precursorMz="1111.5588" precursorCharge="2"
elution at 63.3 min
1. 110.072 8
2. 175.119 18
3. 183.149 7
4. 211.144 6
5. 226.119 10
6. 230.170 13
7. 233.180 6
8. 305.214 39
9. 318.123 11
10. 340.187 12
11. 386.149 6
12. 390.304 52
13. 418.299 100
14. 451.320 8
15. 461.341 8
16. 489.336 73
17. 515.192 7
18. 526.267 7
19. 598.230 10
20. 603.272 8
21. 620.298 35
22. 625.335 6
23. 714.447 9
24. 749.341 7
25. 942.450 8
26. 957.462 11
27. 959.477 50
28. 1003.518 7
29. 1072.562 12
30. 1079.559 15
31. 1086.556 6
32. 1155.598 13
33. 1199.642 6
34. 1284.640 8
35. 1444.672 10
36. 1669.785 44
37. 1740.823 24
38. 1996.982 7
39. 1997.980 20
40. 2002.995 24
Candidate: [TMTpro]-IAPQC[Carbamidomethyl]EM[Oxidation]IPIEWVC[Carbamidomethyl]R (almost certain, 99%)
Modified residues: a TMTpro tag on the N-terminus, carbamidomethylation on C5, oxidation on M7 and carbamidomethylation on C14 | Chemical formula: C91[13C]7H157N23[15N]2O27S3 | Precursor error: +0.5 ppm | Matched intensity: 86% | Cleavages seen: 9 of 14 | Protein match: Bifunctional phosphoribosylaminoimidazole carboxylase/phosphoribosylaminoimidazole succinocarboxamide synthetase (PAICS, P22234) | Position in protein: 87-101 | Species: Homo sapiens | Cleavage: one end was not made by the enzyme | Order not fixed by the main ion series: P3-Q4, C5-E6, P9-I10, W12-C14
Marked peaks: y1 (175.119), y4 (620.298), y5 (749.341), y7 (959.477), y8 (1072.562), b1 (418.299), b2 (489.336), b4 (714.447), b6 (1003.518), y2-NH3 (318.123), y4-NH3 (603.272), y7-NH3 (942.450), y9-CH4SO (1155.598), y10-CH4SO (1284.640), y11-CH4SO (1444.672), y13-CH4SO (1669.785), y14-CH4SO (1740.823), b7-CH4SO (1086.556), b8-CH4SO (1199.642), a1 (390.304), a2 (461.341), precursor-CH4SO++ (1079.559), IP-CO internal (183.149), IP internal (211.144), PQ internal (226.119), PIE internal (340.187), PQC[Carbamidomethyl] internal (386.149), PQC[Carbamidomethyl]E internal (515.192), PIEW internal (526.267), PIEWV internal (625.335), intact tag (305.214)

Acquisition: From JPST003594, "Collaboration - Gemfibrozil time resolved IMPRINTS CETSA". The sample analysed here came from Homo sapiens. Time-resolved IMPRINTS-CETSA (thermal shift proteomics) study of PC3 prostate cancer cells treated with 1 mM gemfibrozil, to find proteins whose thermal stability changes over time after treatment. DMSO control and four treatment times (30 min, 2 h, 6 h, 12 h) in three biological replicates were TMT16-multiplexed per heating temperature and fractionated before LC-MS. Sample conditions: strain: PC3; fraction: 12. Proteolytic enzyme: trypsin. Setup: Q Exactive, HCD.